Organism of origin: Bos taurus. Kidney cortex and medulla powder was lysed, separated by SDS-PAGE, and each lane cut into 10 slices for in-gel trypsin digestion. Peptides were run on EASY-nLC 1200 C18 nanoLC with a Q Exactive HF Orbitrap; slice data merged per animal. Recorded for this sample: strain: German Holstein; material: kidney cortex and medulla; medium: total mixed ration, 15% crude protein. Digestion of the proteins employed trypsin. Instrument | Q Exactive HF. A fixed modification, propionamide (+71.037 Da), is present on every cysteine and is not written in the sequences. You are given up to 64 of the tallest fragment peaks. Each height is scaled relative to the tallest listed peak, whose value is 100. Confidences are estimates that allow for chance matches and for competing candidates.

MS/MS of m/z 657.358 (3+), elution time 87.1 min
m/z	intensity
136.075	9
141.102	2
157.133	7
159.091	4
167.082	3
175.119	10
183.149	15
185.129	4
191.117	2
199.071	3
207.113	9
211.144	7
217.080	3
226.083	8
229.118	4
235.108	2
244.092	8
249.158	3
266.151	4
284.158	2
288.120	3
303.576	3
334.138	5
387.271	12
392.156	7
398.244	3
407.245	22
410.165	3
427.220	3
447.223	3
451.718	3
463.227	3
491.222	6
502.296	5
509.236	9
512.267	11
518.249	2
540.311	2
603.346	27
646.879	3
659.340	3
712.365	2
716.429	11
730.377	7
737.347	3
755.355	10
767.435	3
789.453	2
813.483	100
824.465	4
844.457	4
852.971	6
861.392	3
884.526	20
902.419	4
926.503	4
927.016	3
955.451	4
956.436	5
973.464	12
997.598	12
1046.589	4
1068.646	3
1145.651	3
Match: ENPSVIDFALAPITDLVR
P(correct): 99%
Lower-ranked matches: none found
Modifications: none; Chemical formula: C89H144N22O28; Monoisotopic mass: 1969.0520 Da; Protein match: Complement component C6 (C6, Q29RU4); Taxon: Bos taurus
Annotated peaks: AL-CO internal = 157.133 | y1 = 175.119 | PI-CO internal = 183.149 | AL internal = 185.129 | TD-H2O internal = 199.071 | PI internal = 211.144 | TD internal = 217.080 | b2-H2O = 226.083 | ID internal = 229.118 | b2 = 244.092 | PSV-H2O internal = 266.151 | PSV internal = 284.158 | DFA internal = 334.138 | y3 = 387.271 | y7-H2O^2 = 398.244 | y7^2 = 407.245 | b4-H2O = 410.165 | PITD internal = 427.220 | IDFA internal = 447.223 | y4 = 502.296 | b5-H2O = 509.236 | PSVID internal = 512.267 | y5 = 603.346 | PSVIDF internal = 659.340 | y6 = 716.429 | b7-H2O = 737.347 | b7 = 755.355 | y7 = 813.483 | y8 = 884.526 | b8 = 902.419 | b9-H2O = 955.451 | b9-NH3 = 956.436 | b9 = 973.464 | y9 = 997.598 | y10 = 1068.646